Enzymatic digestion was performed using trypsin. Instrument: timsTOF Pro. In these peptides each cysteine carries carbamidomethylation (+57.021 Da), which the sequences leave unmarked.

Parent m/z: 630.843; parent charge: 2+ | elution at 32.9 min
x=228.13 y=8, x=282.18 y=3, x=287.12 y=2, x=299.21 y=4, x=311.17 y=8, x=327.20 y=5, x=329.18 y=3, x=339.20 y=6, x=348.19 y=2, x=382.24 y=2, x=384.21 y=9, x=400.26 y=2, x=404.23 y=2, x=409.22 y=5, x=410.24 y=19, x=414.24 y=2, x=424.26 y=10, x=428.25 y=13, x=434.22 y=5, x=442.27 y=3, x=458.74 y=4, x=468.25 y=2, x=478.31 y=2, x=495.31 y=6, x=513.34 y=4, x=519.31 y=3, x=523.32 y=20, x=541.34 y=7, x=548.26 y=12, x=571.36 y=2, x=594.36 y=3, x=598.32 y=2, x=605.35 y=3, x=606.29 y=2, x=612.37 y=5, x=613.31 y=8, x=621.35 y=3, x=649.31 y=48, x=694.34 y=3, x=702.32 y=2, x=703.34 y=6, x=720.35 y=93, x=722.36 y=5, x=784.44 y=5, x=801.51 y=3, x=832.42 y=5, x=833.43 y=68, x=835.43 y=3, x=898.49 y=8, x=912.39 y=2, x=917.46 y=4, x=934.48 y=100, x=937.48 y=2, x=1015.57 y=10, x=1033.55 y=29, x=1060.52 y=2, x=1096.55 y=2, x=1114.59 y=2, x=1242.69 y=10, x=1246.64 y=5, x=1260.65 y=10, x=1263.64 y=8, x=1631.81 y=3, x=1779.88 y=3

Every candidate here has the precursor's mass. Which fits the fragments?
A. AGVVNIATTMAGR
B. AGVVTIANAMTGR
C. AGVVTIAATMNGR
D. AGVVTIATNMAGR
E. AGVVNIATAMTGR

AGVVTIATNMAGR, listed as D. Matching the b and y ions to the spectrum gives 5 for A, 10 for B, 10 for C, 12 for D and 4 for E.

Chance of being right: 99%
Peak annotations:
ion	m/z
y9	934.48
y7	720.35
y8	833.43
y6	649.31
y10	1033.55
b6-H2O	523.32
b5-H2O	410.24
b5	428.25
y5	548.26
b3	228.13
b6	541.34
b4	327.20
y4	434.22
b7	612.37
a6	513.34
a4	299.21
y9-H2O^2+	458.74
y9-NH3	917.46
b7-H2O	594.36
y11-H2O	1114.59
a5	400.26